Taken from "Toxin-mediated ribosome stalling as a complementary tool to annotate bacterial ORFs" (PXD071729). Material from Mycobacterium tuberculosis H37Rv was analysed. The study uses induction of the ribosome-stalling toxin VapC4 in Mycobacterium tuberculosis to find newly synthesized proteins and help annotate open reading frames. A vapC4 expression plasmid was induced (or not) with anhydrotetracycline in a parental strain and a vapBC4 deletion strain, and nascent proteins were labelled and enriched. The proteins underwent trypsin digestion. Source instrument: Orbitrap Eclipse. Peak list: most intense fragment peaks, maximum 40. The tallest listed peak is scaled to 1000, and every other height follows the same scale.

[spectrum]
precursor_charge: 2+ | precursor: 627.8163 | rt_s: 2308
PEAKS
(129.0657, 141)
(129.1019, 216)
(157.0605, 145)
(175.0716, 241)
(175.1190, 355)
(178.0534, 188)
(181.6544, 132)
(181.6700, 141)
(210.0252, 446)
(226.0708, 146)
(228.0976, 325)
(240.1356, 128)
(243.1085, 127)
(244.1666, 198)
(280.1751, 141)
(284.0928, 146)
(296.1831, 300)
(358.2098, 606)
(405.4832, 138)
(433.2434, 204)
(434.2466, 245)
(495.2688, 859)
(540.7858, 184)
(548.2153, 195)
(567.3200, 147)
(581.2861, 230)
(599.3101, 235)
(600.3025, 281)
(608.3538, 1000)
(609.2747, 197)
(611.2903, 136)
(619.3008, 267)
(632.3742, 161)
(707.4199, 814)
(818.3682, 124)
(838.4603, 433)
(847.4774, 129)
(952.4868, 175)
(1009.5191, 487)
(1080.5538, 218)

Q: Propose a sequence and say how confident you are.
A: SSAGNMVIHGGPK (prob. 99%)

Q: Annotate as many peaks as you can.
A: y2 = 244.1666, y4 = 358.2098, y5 = 495.2688, y6 = 608.3538, y7 = 707.4199, y8 = 838.4603, y10 = 1009.5191, y11 = 1080.5538, y11^2 = 540.7858, b2 = 175.0716, b6 = 548.2153, y1-H2O = 129.1019, b2-H2O = 157.0605, b3-H2O = 228.0976, precursor-NH3^2 = 619.3008, internal AG = 129.0657, internal AGN = 243.1085

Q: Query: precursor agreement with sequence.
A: Theoretical m/z 627.8166; mass error -0.5 ppm.

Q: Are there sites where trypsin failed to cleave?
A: None present.